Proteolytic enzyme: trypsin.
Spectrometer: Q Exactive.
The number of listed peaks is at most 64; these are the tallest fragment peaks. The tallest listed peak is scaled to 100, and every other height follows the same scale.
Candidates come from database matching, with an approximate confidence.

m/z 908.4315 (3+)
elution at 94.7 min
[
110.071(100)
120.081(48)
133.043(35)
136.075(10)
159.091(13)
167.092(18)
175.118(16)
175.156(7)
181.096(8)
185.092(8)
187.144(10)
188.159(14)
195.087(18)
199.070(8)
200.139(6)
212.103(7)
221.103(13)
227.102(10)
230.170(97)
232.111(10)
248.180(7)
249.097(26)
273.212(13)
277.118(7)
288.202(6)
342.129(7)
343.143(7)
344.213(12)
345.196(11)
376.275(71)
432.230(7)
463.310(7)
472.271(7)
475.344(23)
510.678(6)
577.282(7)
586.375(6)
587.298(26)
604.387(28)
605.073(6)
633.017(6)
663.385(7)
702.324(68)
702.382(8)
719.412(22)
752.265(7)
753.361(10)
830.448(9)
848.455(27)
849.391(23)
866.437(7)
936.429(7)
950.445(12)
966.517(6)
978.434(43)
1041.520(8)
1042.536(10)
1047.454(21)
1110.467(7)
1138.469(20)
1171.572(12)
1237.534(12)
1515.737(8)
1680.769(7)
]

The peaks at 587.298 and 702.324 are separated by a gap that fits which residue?
They sit 115.026 apart, and that matches aspartate (D) (residue mass 115.027).

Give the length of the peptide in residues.
19 amino acid residues.

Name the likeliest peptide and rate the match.
(tmt)-NQDDFEC(cam)VTTLEGHEN(deam)EVK(tmt) (0.99)

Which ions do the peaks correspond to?
- H immonium, 110.071
- F immonium, 120.081
- C(cam) immonium, 133.043
- int(GH-CO), 167.092
- int(GH), 195.087
- whole tag, 230.170
- int(FE), 277.118
- b1, 344.213
- y1, 376.275
- b2, 472.271
- y2, 475.344
- y8-H2O(2+), 577.282
- y3-H2O, 586.375
- b3, 587.298
- y3, 604.387
- b4, 702.324
- y4-NH3, 702.382
- y4, 719.412
- y5-H2O, 830.448
- y5, 848.455
- b5, 849.391
- a6, 950.445
- b6, 978.434
- y7, 1042.536
- a7, 1110.467
- b7, 1138.469
- y8, 1171.572
- b8, 1237.534

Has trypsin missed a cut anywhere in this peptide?
There are none.

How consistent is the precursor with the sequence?
The calculated m/z comes out at 908.4339, for an error of -2.6 ppm.

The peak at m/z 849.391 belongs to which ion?
Peak m/z 849.391 -> b5: the first 5 residues (NQDDF), charge 1+.

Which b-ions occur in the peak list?
b1, b2, b3, b4, b5, b6, b7 and b8.